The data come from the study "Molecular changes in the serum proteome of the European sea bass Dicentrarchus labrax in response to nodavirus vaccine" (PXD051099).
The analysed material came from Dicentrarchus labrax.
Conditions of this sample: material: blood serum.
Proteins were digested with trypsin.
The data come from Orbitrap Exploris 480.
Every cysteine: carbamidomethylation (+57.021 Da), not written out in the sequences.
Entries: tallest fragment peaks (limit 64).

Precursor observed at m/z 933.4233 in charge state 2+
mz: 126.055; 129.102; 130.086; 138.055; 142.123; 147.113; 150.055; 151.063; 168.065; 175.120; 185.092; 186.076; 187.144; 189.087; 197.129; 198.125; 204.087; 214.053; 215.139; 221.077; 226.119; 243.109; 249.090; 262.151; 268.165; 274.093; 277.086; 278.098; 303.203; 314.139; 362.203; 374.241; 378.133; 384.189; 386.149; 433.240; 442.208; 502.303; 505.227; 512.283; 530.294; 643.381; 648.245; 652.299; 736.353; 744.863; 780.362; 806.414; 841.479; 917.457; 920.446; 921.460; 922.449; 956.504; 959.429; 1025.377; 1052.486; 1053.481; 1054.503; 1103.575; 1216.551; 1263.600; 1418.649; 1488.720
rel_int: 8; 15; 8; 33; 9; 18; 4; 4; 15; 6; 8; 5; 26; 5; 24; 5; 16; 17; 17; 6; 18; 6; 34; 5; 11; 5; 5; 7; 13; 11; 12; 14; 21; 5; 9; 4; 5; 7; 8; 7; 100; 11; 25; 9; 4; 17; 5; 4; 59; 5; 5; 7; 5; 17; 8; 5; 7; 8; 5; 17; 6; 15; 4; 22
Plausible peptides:
#1 TM[Oxidation]EPQCFDPTLPASQK | 0.99
Modified residues: oxidation on M2
Chemical formula: C79H124N20O28S2
Monoisotopic mass: 1864.8335 Da
Precursor error: -0.8 ppm
Explained intensity: 64%
Cleavages seen: 11 of 15
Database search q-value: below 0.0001
Taxon: Dicentrarchus labrax
Peak identities: 129.102 [y1-H2O], 130.086 [y1-NH3], 147.113 [y1], 185.092 [b2-CH4SO], 187.144 [TL-CO internal], 197.129 [TL-H2O internal], 198.125 [PQ-CO internal], 215.139 [TL internal], 226.119 [PQ internal], 249.090 [b2], 277.086 [M[Oxidation]E internal], 362.203 [y3], 378.133 [b3], 384.189 [PASQ internal], 386.149 [PQC internal], 433.240 [y4], 512.283 [y5-H2O], 530.294 [y5], 643.381 [y6], 648.245 [PQCFD internal], 736.353 [y13-NH3++], 744.863 [y13++], 841.479 [y8], 956.504 [y9], 1025.377 [b8], 1103.575 [y10], 1263.600 [y11], 1488.720 [y13]